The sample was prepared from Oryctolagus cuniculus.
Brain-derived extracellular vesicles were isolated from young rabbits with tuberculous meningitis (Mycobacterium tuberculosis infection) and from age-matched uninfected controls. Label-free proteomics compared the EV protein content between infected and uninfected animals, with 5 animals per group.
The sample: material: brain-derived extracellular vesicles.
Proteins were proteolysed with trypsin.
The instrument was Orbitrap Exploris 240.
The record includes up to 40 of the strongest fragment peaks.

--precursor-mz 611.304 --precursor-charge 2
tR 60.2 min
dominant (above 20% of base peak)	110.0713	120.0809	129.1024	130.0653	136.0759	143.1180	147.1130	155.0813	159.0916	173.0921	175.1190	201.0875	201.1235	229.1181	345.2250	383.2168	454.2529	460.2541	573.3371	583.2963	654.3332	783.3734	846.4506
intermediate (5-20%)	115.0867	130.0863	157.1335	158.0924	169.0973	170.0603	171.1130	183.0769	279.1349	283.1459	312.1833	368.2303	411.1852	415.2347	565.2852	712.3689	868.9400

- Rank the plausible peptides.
  DLM(+15.99)SWIN(+0.98)GIR, 0.99

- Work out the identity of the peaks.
  175.1190 y1, 345.2250 y3, 460.2541 y4, 573.3371 y5, 846.4506 y7, 229.1181 b2, 158.0924 y1-NH3, 201.1235 a2, 159.0916 imm W